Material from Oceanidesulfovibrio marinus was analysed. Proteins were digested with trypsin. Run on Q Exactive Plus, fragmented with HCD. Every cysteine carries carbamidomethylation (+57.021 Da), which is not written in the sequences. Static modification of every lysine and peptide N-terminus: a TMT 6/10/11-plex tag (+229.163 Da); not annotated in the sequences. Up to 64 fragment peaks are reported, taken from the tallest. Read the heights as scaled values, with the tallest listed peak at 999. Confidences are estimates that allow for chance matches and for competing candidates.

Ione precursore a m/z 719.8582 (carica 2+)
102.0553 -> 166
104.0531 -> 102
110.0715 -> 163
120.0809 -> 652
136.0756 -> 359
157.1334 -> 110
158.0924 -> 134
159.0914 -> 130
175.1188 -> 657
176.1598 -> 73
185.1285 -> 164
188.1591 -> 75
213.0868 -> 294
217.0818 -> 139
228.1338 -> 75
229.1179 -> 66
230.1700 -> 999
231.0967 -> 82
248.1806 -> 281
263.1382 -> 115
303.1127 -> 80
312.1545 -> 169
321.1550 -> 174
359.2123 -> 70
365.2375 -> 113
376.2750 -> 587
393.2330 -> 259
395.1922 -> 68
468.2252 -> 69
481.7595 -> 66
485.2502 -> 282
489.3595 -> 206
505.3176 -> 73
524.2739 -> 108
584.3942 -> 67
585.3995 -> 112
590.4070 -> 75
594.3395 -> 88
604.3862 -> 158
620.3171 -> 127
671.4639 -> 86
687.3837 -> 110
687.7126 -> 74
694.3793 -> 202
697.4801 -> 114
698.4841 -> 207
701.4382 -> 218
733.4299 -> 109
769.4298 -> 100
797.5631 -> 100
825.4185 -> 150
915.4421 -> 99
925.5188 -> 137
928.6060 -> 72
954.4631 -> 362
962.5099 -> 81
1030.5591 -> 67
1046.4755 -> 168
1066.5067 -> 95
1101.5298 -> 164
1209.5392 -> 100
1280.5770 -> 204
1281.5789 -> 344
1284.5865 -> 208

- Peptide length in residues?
  A total of 9 residues.

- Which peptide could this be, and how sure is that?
  YMGLMEFYR (almost certain)

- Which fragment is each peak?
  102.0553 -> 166 immonium E
104.0531 -> 102 immonium M
110.0715 -> 163 unassigned
120.0809 -> 652 immonium F
136.0756 -> 359 immonium Y
157.1334 -> 110 unassigned
158.0924 -> 134 y1-NH3
159.0914 -> 130 unassigned
175.1188 -> 657 y1
176.1598 -> 73 unassigned
185.1285 -> 164 unassigned
188.1591 -> 75 unassigned
213.0868 -> 294 unassigned
217.0818 -> 139 unassigned
228.1338 -> 75 unassigned
229.1179 -> 66 unassigned
230.1700 -> 999 whole tag
231.0967 -> 82 unassigned
248.1806 -> 281 unassigned
263.1382 -> 115 unassigned
303.1127 -> 80 unassigned
312.1545 -> 169 unassigned
321.1550 -> 174 y2-NH3
359.2123 -> 70 unassigned
365.2375 -> 113 a1
376.2750 -> 587 unassigned
393.2330 -> 259 b1
395.1922 -> 68 unassigned
468.2252 -> 69 y3-NH3
481.7595 -> 66 unassigned
485.2502 -> 282 y3
489.3595 -> 206 unassigned
505.3176 -> 73 unassigned
524.2739 -> 108 b2
584.3942 -> 67 unassigned
585.3995 -> 112 unassigned
590.4070 -> 75 unassigned
594.3395 -> 88 unassigned
604.3862 -> 158 unassigned
620.3171 -> 127 unassigned
671.4639 -> 86 unassigned
687.3837 -> 110 unassigned
687.7126 -> 74 unassigned
694.3793 -> 202 b4
697.4801 -> 114 unassigned
698.4841 -> 207 unassigned
701.4382 -> 218 unassigned
733.4299 -> 109 unassigned
769.4298 -> 100 unassigned
797.5631 -> 100 unassigned
825.4185 -> 150 b5
915.4421 -> 99 y7
925.5188 -> 137 unassigned
928.6060 -> 72 unassigned
954.4631 -> 362 b6
962.5099 -> 81 unassigned
1030.5591 -> 67 unassigned
1046.4755 -> 168 y8
1066.5067 -> 95 unassigned
1101.5298 -> 164 b7
1209.5392 -> 100 unassigned
1280.5770 -> 204 unassigned
1281.5789 -> 344 unassigned
1284.5865 -> 208 unassigned

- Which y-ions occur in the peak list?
  y1, y3, y7 and y8.

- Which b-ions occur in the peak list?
  b1, b2, b4, b5, b6 and b7.

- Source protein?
  Phosphoenolpyruvate synthase (DQK91_21265, A0A6P1ZC08), residues 86 to 94 (shared; other genes: 1).

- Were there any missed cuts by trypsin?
  There are none.